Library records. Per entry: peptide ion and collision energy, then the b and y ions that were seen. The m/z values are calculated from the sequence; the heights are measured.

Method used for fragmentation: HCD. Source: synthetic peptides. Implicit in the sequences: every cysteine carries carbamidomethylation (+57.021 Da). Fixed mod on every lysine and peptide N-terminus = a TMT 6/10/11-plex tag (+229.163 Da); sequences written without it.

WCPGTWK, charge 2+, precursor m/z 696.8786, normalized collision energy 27
376.2757 31 y1+
409.2421 3 y5++
416.2495 70 b1+
489.2574 16 y6++
562.3550 19 y2+
576.2802 97 b2+
663.4027 7 y3+
720.4242 9 y4+
730.3544 4 b4+
817.4769 100 y5+
831.4021 9 b5+
977.5076 41 y6+
1017.4814 8 b6+

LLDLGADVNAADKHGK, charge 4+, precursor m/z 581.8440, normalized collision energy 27
285.6817 12 y3++
309.8762 12 y4+++
343.2543 3 b1+
348.2185 3 y5+++
371.8976 8 y6+++
376.2757 5 y1+
395.5766 11 y7+++
433.2972 18 y2+
433.5909 15 y8+++
456.3383 8 b2+
464.3106 25 y4++
466.6137 16 y9+++
504.9560 11 y10+++
521.8241 24 y5++
528.6351 5 y11+++
547.6422 5 y12+++
557.3427 47 y6++
570.3561 13 y3+
571.3653 45 b3+
585.3369 3 y13+++
592.8612 48 y7++
631.3596 2 b14+++
649.8827 100 y8++
661.3739 1 y15+++
684.4493 24 b4+
699.4169 20 y9++
741.4708 43 b5+
756.9304 20 y10++
792.4489 5 y11++
812.5079 16 b6+
820.9597 9 y12++
877.5017 1 y13++
878.0063 6 b13++
927.5349 82 b7+
1026.6033 11 b8+
1140.6462 3 b9+
1211.6833 1 b10+
1397.7474 2 b12+

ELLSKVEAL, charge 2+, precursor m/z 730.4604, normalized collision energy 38
132.1019 2 y1+
203.1390 1 y2+
359.2128 62 b1+
472.2969 40 b2+
515.3391 47 b5++
564.8733 39 b6++
585.3809 35 b3+
629.3946 100 b7++
664.9131 39 b8++
672.4130 15 b4+
788.5079 8 y5+
875.5400 25 y6+
988.6240 13 y7+
1029.6709 2 b5+
1101.7081 18 y8+

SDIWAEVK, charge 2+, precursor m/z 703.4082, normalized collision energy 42
317.2022 10 b1+
376.2757 29 y1+
432.2292 100 b2+
475.3441 17 y2+
545.3132 24 b3+
604.3867 7 y3+
675.4238 9 y4+
731.3926 11 b4+
802.4297 8 b5+
861.5032 5 y5+
931.4723 8 b6+
974.5872 2 y6+
1030.5406 1 b7+

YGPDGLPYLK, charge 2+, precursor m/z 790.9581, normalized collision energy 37
376.2757 38 y1+
393.2336 33 b1+
450.2550 20 b2+
489.3598 24 y2+
547.3077 1 b3+
652.4232 6 y3+
662.3347 62 b4+
719.3562 35 b5+
749.4759 100 y4+
832.4402 38 b6+
862.5599 4 y5+
919.5814 27 y6+
929.4930 2 b7+
1034.6084 3 y7+
1092.5563 9 b8+
1131.6611 6 y8+
1188.6826 11 y9+
1205.6404 4 b9+

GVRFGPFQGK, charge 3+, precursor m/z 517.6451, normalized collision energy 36
217.1522 1 y2++
271.6842 23 b3++
281.1815 3 y3++
287.1917 6 b1+
345.2184 2 b4++
354.7157 2 y4++
373.7292 11 b5++
376.2757 19 y1+
386.2601 11 b2+
403.2421 11 y5++
422.2556 5 b6++
431.7528 3 y6++
433.2972 100 y2+
495.7898 8 b7++
505.2870 2 y7++
542.3612 4 b3+
559.8190 14 b8++
561.3558 62 y3+
583.3376 3 y8++
588.3298 6 b9++
632.8718 4 y9++
708.4242 28 y4+
746.4510 3 b5+
805.4769 14 y5+
862.4984 13 y6+
990.5723 4 b7+
1009.5668 8 y7+
1118.6309 4 b8+
1175.6523 2 b9+

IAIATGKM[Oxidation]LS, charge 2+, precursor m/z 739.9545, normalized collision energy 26
343.2543 65 b1+
366.1693 2 y3+
414.2914 51 b2+
527.3754 63 b3+
557.3734 27 b7++
598.4125 42 b4+
630.8911 34 b8++
687.4332 100 b9++
699.4603 36 b5+
723.4272 6 y4+
756.4817 5 b6+
780.4487 18 y5+
881.4964 26 y6+
952.5335 42 y7+
1065.6176 21 y8+
1136.6547 51 y9+
1260.7750 8 b8+

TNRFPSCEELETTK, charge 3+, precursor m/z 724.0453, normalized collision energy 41
301.1846 50 b3++
331.2179 24 b1+
374.7188 5 b4++
376.2757 100 y1+
423.2452 9 b5++
445.2608 24 b2+
466.7612 9 b6++
477.3234 81 y2+
546.7766 15 b7++
578.3711 95 y3+
601.3619 28 b3+
611.2979 53 b8++
675.8191 98 b9++
707.4137 66 y4+
748.4304 9 b4+
796.8824 27 b11++
820.4977 30 y5+
847.4063 3 b12++
932.5151 8 b6+
949.5403 19 y6+
1078.5829 6 y7+
1221.5884 15 b8+
1238.6135 5 y8+
1325.6456 5 y9+
1350.6310 19 b9+
1422.6984 8 y10+
1463.7151 3 b10+
1569.7668 3 y11+
1592.7576 6 b11+

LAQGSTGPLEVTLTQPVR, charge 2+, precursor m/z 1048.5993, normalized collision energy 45
175.1190 47 y1+
274.1874 2 y2+
343.2543 100 b1+
371.2401 34 y3+
414.2914 58 b2+
499.2987 7 y4+
542.3500 33 b3+
599.3714 27 b4+
600.3464 9 y5+
686.4034 20 b5+
713.4304 7 y6+
787.4511 15 b6+
814.4781 7 y7+
844.4726 51 b7+
913.5466 15 y8+
941.5254 2 b8+
1042.5891 3 y9+
1054.6094 9 b9+
1155.6732 6 y10+
1183.6520 14 b10+
1252.7260 7 y11+
1282.7205 2 b11+
1309.7474 9 y12+
1410.7952 3 y13+
1497.8271 2 y14+
1554.8486 4 y15+
1753.9443 2 y17+